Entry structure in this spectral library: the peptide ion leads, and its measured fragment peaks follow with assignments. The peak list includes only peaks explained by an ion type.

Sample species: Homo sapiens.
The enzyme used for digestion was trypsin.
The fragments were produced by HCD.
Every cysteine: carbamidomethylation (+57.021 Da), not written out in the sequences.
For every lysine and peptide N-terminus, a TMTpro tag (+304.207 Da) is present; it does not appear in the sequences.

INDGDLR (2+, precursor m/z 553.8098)
mz:112.087; h:26; annotation:imm R-NH3 / mz:158.092; h:57; annotation:y1-NH3 / mz:175.119; h:265; annotation:y1 /
mz:230.077; h:12; annotation:ND internal / mz:271.176; h:74; annotation:y2-NH3 / mz:288.202; h:999; annotation:y2 /
mz:305.215; h:34; annotation:whole tag / mz:386.201; h:12; annotation:y3-NH3 / mz:390.304; h:41; annotation:a1 /
mz:402.125; h:31; annotation:NDGD internal / mz:418.300; h:65; annotation:b1 / mz:460.250; h:193; annotation:y4 /
mz:532.342; h:29; annotation:b2 / mz:558.253; h:13; annotation:y5-NH3 / mz:575.278; h:13; annotation:y5 /
mz:647.369; h:67; annotation:b3 / mz:672.293; h:22; annotation:y6-NH3 / mz:689.322; h:18; annotation:y6 /
mz:704.392; h:18; annotation:b4 / mz:802.397; h:20; annotation:b5-NH3 / mz:819.416; h:227; annotation:b5
Probability correct: 99%

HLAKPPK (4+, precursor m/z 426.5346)
mz:110.071; h:139; annotation:imm H / mz:157.133; h:30; annotation:LA-CO internal / mz:185.128; h:11; annotation:LA internal /
mz:221.640; h:345; annotation:b1++ / mz:274.690; h:250; annotation:y2++ / mz:278.183; h:230; annotation:b2++ /
mz:305.215; h:463; annotation:whole tag / mz:313.702; h:109; annotation:b3++ / mz:323.217; h:193; annotation:y3++ /
mz:353.571; h:72; annotation:b4+++ / mz:414.279; h:175; annotation:a1 / mz:442.274; h:999; annotation:b1 /
mz:451.321; h:292; annotation:y1 / mz:476.352; h:16; annotation:AK-CO internal / mz:504.347; h:77; annotation:AK internal /
mz:527.364; h:15; annotation:a2 / mz:529.852; h:173; annotation:b4++ / mz:539.368; h:81; annotation:y4++ /
mz:548.373; h:705; annotation:y2 / mz:555.357; h:115; annotation:b2 / mz:574.886; h:42; annotation:y5++ /
mz:598.401; h:10; annotation:a3 / mz:617.431; h:36; annotation:LAK internal / mz:626.394; h:95; annotation:b3 /
mz:645.425; h:295; annotation:y3
Probability correct: 99%

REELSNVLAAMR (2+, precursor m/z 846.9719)
mz:112.087; h:105; annotation:imm R-NH3 / mz:157.108; h:54; annotation:y1-H2O / mz:158.092; h:159; annotation:y1-NH3 /
mz:175.119; h:999; annotation:y1 / mz:289.132; h:184; annotation:y2-NH3 / mz:305.215; h:129; annotation:whole tag /
mz:306.159; h:63; annotation:y2 / mz:360.170; h:94; annotation:y3-NH3 / mz:377.196; h:61; annotation:y3 /
mz:448.231; h:66; annotation:y4 / mz:461.317; h:150; annotation:b1 / mz:517.284; h:192; annotation:b6++ /
mz:517.785; h:219; annotation:b6++ iso1 / mz:562.365; h:64; annotation:a2 / mz:566.818; h:255; annotation:b7++ /
mz:590.356; h:65; annotation:b2 / mz:623.360; h:225; annotation:b8++ / mz:658.877; h:201; annotation:b9++ /
mz:691.404; h:68; annotation:a3 / mz:694.398; h:78; annotation:b10++ / mz:719.403; h:123; annotation:b3 /
mz:838.469; h:302; annotation:prec-NH3++ / mz:861.459; h:48; annotation:y8 / mz:974.541; h:112; annotation:y9 /
mz:1016.534; h:64; annotation:b6-NH3 / mz:1033.562; h:106; annotation:b6 / mz:1034.563; h:112; annotation:b6 iso1 /
mz:1103.579; h:69; annotation:y10 / mz:1115.608; h:52; annotation:b7-NH3 / mz:1132.630; h:73; annotation:b7 /
mz:1215.616; h:89; annotation:y11-NH3 / mz:1232.629; h:91; annotation:y11 / mz:1316.756; h:47; annotation:b9 /
mz:1387.785; h:52; annotation:b10
Probability correct: 99%

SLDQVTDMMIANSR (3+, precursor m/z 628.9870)
mz:112.087; h:23; annotation:imm R-NH3 / mz:158.092; h:48; annotation:y1-NH3 / mz:175.119; h:139; annotation:y1 /
mz:183.113; h:73; annotation:VT-H2O internal / mz:186.087; h:21; annotation:AN internal / mz:189.087; h:28; annotation:TD-CO internal /
mz:199.071; h:16; annotation:TD-H2O internal / mz:201.123; h:37; annotation:VT internal / mz:202.082; h:25; annotation:NS internal /
mz:217.082; h:85; annotation:TD internal / mz:219.079; h:29; annotation:DM-CO internal / mz:229.118; h:27; annotation:LD internal /
mz:235.093; h:27; annotation:MM-CO internal / mz:244.093; h:64; annotation:DQ internal / mz:245.126; h:50; annotation:y2-NH3 /
mz:247.075; h:46; annotation:DM internal / mz:262.151; h:66; annotation:y2 / mz:263.088; h:31; annotation:MM internal /
mz:298.139; h:39; annotation:VTD-H2O internal / mz:305.215; h:47; annotation:whole tag / mz:316.149; h:22; annotation:VTD internal /
mz:348.122; h:74; annotation:TDM internal / mz:359.167; h:65; annotation:y3-NH3 / mz:376.194; h:88; annotation:y3 /
mz:378.114; h:35; annotation:DMM internal / mz:392.248; h:219; annotation:b1 / mz:430.204; h:46; annotation:y4-NH3 /
mz:447.230; h:353; annotation:y4 / mz:477.337; h:41; annotation:a2 / mz:479.162; h:20; annotation:TDMM internal /
mz:487.324; h:31; annotation:b2-H2O / mz:505.331; h:342; annotation:b2 / mz:543.287; h:33; annotation:y5-NH3 /
mz:560.314; h:429; annotation:y5 / mz:620.358; h:727; annotation:b3 / mz:674.327; h:27; annotation:y6-NH3 /
mz:691.354; h:415; annotation:y6 / mz:720.421; h:135; annotation:a4 / mz:730.403; h:25; annotation:b4-H2O /
mz:731.394; h:16; annotation:b4-NH3 / mz:748.416; h:999; annotation:b4 / mz:805.363; h:18; annotation:y7-NH3 /
mz:819.488; h:31; annotation:a5 / mz:822.394; h:345; annotation:y7 / mz:847.484; h:95; annotation:b5 /
mz:920.396; h:19; annotation:y8-NH3 / mz:937.420; h:286; annotation:y8 / mz:1020.451; h:24; annotation:y9-H2O /
mz:1021.452; h:25; annotation:y9-NH3 / mz:1038.468; h:381; annotation:y9 / mz:1046.532; h:19; annotation:b7-NH3 /
mz:1063.558; h:169; annotation:b7 / mz:1137.537; h:44; annotation:y10 / mz:1194.598; h:18; annotation:b8
Probability correct: 99%